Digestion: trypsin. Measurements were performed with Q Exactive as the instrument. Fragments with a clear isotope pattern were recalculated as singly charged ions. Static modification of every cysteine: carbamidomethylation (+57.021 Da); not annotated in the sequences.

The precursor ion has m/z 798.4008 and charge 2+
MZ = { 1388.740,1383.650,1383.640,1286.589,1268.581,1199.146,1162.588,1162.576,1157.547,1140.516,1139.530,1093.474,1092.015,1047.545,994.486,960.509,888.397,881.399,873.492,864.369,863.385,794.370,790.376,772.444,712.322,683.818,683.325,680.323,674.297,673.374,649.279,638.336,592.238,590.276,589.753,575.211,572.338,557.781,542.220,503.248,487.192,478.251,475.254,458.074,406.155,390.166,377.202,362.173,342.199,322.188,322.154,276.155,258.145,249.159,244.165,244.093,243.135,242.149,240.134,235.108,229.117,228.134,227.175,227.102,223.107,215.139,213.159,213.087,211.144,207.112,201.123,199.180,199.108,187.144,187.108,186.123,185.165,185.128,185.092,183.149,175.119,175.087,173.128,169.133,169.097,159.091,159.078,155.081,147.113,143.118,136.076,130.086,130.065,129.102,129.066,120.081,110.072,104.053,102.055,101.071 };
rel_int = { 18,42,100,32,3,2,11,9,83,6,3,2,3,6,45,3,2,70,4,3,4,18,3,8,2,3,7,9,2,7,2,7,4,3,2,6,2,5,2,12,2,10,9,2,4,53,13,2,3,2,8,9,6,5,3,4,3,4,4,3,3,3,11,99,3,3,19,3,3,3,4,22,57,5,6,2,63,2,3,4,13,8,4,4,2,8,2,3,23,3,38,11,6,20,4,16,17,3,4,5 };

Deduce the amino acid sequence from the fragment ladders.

A precursor at m/z 798.4008 with charge 2+ means a neutral mass of 1594.787 Da.

y ions, from the C-terminus, starting at water plus a proton (19.018):
y1 147.113: +128.095 = K
y2 276.155: +129.042 = E
y3 377.202: +101.047 = T
y4 478.251: +101.049 = T
y? 680.323: +202.072 = a gap that fits A + M, or D + S (order open)
y? 794.370: +114.047 = N
y? 881.399: +87.029 = S
y? 994.486: +113.087 = L/I
y? 1157.547: +163.061 = Y
y? 1286.589: +129.042 = E
y? 1383.640: +97.051 = P
Beyond the last y ion, up to the whole peptide (MH+): 212.15 = a gap that fits L/I + V (order open)

That gives <gap 212.15>PEYLSN<gap 202.072>TTEK; these steps do not settle the rest. Leu and Ile weigh the same, so both are written L.

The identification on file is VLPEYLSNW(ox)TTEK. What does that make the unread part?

212.15 = VL (calculated 212.152)
202.072 = W(ox) (calculated 202.074)
The whole peptide comes to 1594.788 Da, against 1594.787 measured.

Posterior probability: 0.90
Fragment annotation:
imm. E: 102.055
y1-H2O: 129.102
y1-NH3: 130.086
imm. Y: 136.076
y1: 147.113
imm. W: 159.091
int(LS-CO): 173.128
int(LP-CO): 183.149
a2: 185.165
int(PE-CO): 199.108
int(LS): 201.123
int(LP): 211.144
b2: 213.159
int(PE): 227.102
y2-H2O: 258.145
y2: 276.155
y3: 377.202
int(PEY): 390.166
y4: 478.251
int(LPEY): 503.248
y5: 680.323
y11-H2O 2+: 683.325
y11-NH3 2+: 683.818
y6: 794.370
y7-H2O: 863.385
y7-NH3: 864.369
y7: 881.399
y8: 994.486
y9-H2O: 1139.530
y9-NH3: 1140.516
y9: 1157.547
y10-H2O: 1268.581
y10: 1286.589
y11: 1383.640